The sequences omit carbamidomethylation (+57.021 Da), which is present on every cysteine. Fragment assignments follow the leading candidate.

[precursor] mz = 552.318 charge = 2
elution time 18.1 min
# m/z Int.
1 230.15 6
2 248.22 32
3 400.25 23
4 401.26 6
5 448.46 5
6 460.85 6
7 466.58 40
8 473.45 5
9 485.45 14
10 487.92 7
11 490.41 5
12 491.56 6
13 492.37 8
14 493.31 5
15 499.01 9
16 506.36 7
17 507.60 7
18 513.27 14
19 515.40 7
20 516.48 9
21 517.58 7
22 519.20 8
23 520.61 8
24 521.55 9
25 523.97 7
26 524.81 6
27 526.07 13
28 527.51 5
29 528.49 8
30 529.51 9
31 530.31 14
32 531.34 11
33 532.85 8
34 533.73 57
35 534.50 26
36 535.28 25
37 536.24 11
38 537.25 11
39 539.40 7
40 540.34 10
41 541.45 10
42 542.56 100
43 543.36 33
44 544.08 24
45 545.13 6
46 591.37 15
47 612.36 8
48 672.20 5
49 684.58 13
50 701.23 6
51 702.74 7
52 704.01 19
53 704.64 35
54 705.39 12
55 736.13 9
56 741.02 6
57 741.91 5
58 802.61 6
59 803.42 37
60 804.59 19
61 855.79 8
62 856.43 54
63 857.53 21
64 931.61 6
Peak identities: 248.22 (y2), 492.37 (y4), 591.37 (y5), 704.64 (y6), 803.42 (y7), 931.61 (y8), 466.58 (y8++), 400.25 (b4), 513.27 (b5), 612.36 (b6), 856.43 (b8), 230.15 (y2-H2O), 401.26 (b4 13C), 804.59 (y7 13C), 857.53 (b8 13C)
Call: TAKVLVEDTK
Probability correct: 99%
Elemental formula: C48H86N12O17 | Monoisotopic mass: 1102.6234 Da | Matched intensity: 34% | Cleavages seen: 6 of 9 | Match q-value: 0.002 | Protein's organism: Mus musculus | Measured neutral mass: 1102.621 Da | Residues whose order the peaks leave open: T1-A2, E7-D8, T9-K10

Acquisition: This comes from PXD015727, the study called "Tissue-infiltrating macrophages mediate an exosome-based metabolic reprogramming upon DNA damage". Species of origin: Mus musculus. Conditions of this sample: run type: fraction series; material: bone marrow-derived macrophage conditioned medium; medium: serum-free medium; time: 24 hours culture; extract: SDS-PAGE gel slices, in-gel trypsin digest. The protease here was trypsin. Acquisition instrument: LTQ Orbitrap. Fragment masses are of low resolution, good to about 0.5 m/z.